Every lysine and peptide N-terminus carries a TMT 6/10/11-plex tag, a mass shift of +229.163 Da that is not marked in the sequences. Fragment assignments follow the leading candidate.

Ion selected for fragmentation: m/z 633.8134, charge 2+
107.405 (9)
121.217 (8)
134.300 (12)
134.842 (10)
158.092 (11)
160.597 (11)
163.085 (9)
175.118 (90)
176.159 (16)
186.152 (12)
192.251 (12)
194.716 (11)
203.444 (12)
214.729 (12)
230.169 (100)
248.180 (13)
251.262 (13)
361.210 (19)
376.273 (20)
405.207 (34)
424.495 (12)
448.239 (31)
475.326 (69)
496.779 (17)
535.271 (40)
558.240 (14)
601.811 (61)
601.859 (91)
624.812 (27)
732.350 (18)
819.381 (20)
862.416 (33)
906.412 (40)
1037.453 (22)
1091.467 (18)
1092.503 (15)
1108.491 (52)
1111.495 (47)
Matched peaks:
- 230.169: cleaved tag
- 175.118: y(1)
- 906.412: y(8)
- 535.271: b(3)
- 405.207: y(3)
- 862.416: b(6)
- 448.239: b(2)
- 624.812: prec-H2O++
- 819.381: y(7)
- 361.210: b(1)
- 732.350: y(6)
- 1092.503: b(8)
- 558.240: internal PTETE
- 158.092: y(1)-NH3
Interpretation: MSSPTETER
Match confidence: 95%
Lower-ranked matches: n/a
Modifications: only the fixed ones; Chemical formula: C48[13C]4H88N13[15N]O20S

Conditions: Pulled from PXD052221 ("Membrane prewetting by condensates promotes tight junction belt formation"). The origin of the sample is Canis lupus familiaris. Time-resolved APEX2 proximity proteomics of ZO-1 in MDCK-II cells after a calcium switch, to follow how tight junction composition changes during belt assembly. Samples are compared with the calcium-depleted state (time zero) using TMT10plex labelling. The digesting enzyme was trypsin. Measured on Orbitrap Fusion Lumos.